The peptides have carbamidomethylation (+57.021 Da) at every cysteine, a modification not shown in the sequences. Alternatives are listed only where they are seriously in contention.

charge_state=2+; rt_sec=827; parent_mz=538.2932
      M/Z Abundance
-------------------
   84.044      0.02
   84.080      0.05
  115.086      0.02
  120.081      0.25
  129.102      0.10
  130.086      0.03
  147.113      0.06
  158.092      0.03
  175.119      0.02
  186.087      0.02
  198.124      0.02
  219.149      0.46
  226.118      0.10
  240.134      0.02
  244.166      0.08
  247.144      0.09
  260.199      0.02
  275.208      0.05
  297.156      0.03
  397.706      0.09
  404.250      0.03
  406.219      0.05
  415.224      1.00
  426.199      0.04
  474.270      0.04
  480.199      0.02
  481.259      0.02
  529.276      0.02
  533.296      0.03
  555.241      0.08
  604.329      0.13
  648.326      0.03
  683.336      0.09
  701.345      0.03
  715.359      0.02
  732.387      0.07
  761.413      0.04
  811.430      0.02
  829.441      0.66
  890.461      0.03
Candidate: FVPQAEEKK
Est. probability: 0.99
Lower-ranked matches: none found
Molecular formula: C49H78N12O15 | Error: +0.8 ppm | Intensity explained: 87% | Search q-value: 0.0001 | Measured neutral mass: 1074.572 Da | Order not shown by the fragments: F1-V2
Explained peaks:
- y7(2+), 415.224
- y7, 829.441
- a2, 219.149
- imm F, 120.081
- y5, 604.329
- y1-H2O, 129.102
- internal PQ, 226.118
- internal PQAEEK, 683.336
- b2, 247.144
- internal PQAEE, 555.241
- y6, 732.387
- y1, 147.113
- y7-H2O(2+), 406.219
- y2, 275.208
- imm K-NH3, 84.080
- internal PQAE, 426.199
- internal PQA, 297.156
- y4, 533.296
- y3, 404.250
- y1-NH3, 130.086
- internal PQ-CO, 198.124
- y6-NH3, 715.359
- y7-H2O, 811.430
- imm E-H2O, 84.044

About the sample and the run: This sample is of Lathyrus oleraceus origin. Sample details: material: chloroplast membrane fraction; extract: sucrose gradient membrane fraction, in-gel tryptic digest. Digestion protease: trypsin. Spectrometer: Orbitrap Eclipse.